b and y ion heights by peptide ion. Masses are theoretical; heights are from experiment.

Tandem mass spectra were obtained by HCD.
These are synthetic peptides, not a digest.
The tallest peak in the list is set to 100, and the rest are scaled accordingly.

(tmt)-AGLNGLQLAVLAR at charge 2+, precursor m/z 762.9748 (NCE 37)
940.594	100.0 y9
175.119	31.0 y1
301.207	21.0 b1
358.229	18.0 b2
471.313	17.0 b3
883.520	9.0 b7
1067.641	8.0 b9
585.356	7.0 b4
755.461	6.0 b6
246.156	5.0 y2
359.240	5.0 y3
642.377	5.0 b5
1054.637	5.0 y10
1224.742	5.0 y12
529.346	4.0 y5
770.488	4.0 y7
458.309	2.0 y4
1279.794	2.0 b11

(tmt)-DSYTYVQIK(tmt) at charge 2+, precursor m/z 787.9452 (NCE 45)
345.197	100.0 b1
696.340	85.0 b4
376.276	78.0 y1
595.292	67.0 b3
432.229	60.0 b2
859.404	55.0 b5
489.360	38.0 y2
617.418	26.0 y3
958.472	19.0 b6
716.487	12.0 y4
980.598	4.0 y6

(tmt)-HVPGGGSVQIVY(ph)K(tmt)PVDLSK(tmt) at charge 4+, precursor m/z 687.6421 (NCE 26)
524.790	100.0 b9^2+
793.952	99.0 y9^2+
850.494	72.0 y10^2+
794.446	66.0 y18^3+
744.417	53.0 y8^2+
581.333	47.0 b10^2+
411.227	27.0 b7^2+
460.761	18.0 b8^2+
567.331	18.0 y10^3+
887.540	17.0 y6
1048.574	17.0 b9
376.276	16.0 y1
691.419	16.0 y4
914.523	16.0 y11^2+
466.298	15.0 b2
463.308	13.0 y2
576.392	13.0 y3
621.009	13.0 b13^3+
444.274	12.0 y6^2+
622.903	10.0 y7^2+
630.867	8.0 b11^2+
821.447	8.0 b7
529.637	6.0 y9^3+

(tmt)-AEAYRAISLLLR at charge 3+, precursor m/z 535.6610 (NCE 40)
175.119	100.0 y1
602.848	72.0 b9^2+
659.390	59.0 b10^2+
601.403	57.0 y5
501.287	55.0 b3
546.306	42.0 b8^2+
785.524	40.0 y7
430.250	35.0 b2
714.487	28.0 y6
588.367	26.0 y10^2+
410.729	25.0 b5^2+
715.932	17.0 b11^2+
664.350	15.0 b4
514.371	14.0 y4
401.287	12.0 y3
301.207	10.0 b1
502.790	9.0 b7^2+
652.888	6.0 y11^2+
288.203	5.0 y2
446.248	3.0 b6^2+
471.316	3.0 y8^2+
1204.689	3.0 b9

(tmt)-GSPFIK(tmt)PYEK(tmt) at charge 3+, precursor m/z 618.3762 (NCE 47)
765.434	100.0 y4
374.224	77.0 b2
618.345	69.0 b4
376.276	54.0 y1
287.192	44.0 b1
731.429	31.0 b5
505.318	26.0 y2
668.382	18.0 y3
544.847	15.0 b6^2+
561.850	8.0 y5^2+
471.276	5.0 b3
740.452	4.0 y8^2+

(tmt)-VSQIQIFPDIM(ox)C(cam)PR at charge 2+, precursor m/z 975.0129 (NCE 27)
692.322	100.0 y5
898.556	87.0 b6
329.239	81.0 b1
1045.624	70.0 b7
657.413	63.0 b4
785.472	61.0 b5
904.402	54.0 y7
1257.704	53.0 b9
544.329	48.0 b3
1051.470	42.0 y8
416.271	24.0 b2
1292.613	18.0 y10
272.172	16.0 y2
1164.554	14.0 y9
432.202	10.0 y3
1620.787	10.0 y13
1405.697	8.0 y11
579.238	5.0 y4
1370.788	4.0 b10
175.119	3.0 y1
807.349	3.0 y6
1677.854	3.0 b12

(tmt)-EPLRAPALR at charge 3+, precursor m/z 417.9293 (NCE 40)
359.213	100.0 b1
175.119	85.0 y1
456.293	64.0 y4
447.288	49.0 y8^2+
527.330	42.0 y5
363.229	31.0 b4^2+
482.793	22.0 b7^2+
569.350	22.0 b3
398.748	16.0 b5^2+
228.650	12.0 y4^2+
342.219	10.0 y6^2+
288.203	8.0 y2
893.541	6.0 b6
539.335	5.0 b8^2+
683.431	2.0 y6
964.578	2.0 b7
264.169	1.0 y5^2+

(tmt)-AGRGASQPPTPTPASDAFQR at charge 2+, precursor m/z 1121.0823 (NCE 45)
521.283	100.0 y4
175.119	54.0 y1
729.421	43.0 b6
857.479	25.0 b7
301.207	20.0 b1
891.432	15.0 y8
1089.532	15.0 y10
358.229	12.0 b2
514.330	12.0 b3
864.421	12.0 y17^2+
450.246	11.0 y3
1384.686	11.0 y13
303.178	9.0 y2
576.820	8.0 b10^2+
723.342	5.0 y6
1152.632	5.0 b10
1287.633	5.0 y12
636.310	4.0 y5
642.388	4.0 b5
860.944	4.0 b16^2+
954.532	4.0 b8

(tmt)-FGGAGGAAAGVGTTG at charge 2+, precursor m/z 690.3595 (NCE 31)
946.494	100.0 b10
818.436	59.0 b8
747.399	54.0 b7
889.473	50.0 b9
1045.563	44.0 b11
177.087	33.0 y2
1102.584	23.0 b12
676.362	19.0 b6
562.319	9.0 b4
278.135	8.0 y3
619.340	6.0 b5
335.156	5.0 y4
377.239	5.0 b1
491.246	5.0 y6
434.225	3.0 y5
1203.632	3.0 b13

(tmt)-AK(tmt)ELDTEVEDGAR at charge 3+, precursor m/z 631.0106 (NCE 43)
303.178	100.0 y3
175.119	43.0 y1
508.313	36.0 b5^2+
623.358	21.0 b7^2+
394.258	17.0 b3^2+
418.204	11.0 y4
301.207	10.0 b1
876.406	10.0 y8
558.837	8.0 b6^2+
646.315	7.0 y6
450.800	6.0 b4^2+
329.736	4.0 b2^2+
246.156	3.0 y2
547.247	3.0 y5
672.892	3.0 b8^2+
775.358	2.0 y7
794.927	2.0 b10^2+
991.433	2.0 y9
1015.619	2.0 b5
1104.517	2.0 y10
737.414	1.0 b9^2+
787.508	1.0 b3
795.912	1.0 y12^2+
858.956	1.0 b12^2+
1233.559	1.0 y11

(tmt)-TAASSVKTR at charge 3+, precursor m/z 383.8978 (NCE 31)
175.119	100.0 y1
402.255	73.7 b2
404.262	68.4 y3
819.468	64.9 y8
473.292	54.4 b3
276.167	38.6 y2
560.324	35.1 b4
647.356	35.1 b5
503.330	28.1 y4
748.431	28.1 y7
590.362	26.3 y5
677.394	19.3 y6
331.218	12.3 b1
874.520	10.5 b7
252.169	7.0 y4^2+
339.201	5.3 y6^2+

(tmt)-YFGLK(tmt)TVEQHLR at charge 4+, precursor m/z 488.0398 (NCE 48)
597.323	100.0 b3
393.234	78.0 b1
175.119	64.0 y1
534.336	57.0 b5^2+
540.302	44.0 b2
288.203	35.0 y2
425.262	26.0 y3
553.320	21.0 y4
682.363	18.0 y5
584.860	14.0 b6^2+
213.135	12.0 y3^2+
710.407	11.0 b4
781.432	5.0 y6
634.394	3.0 b7^2+
451.612	2.0 y9^3+
698.916	2.0 b8^2+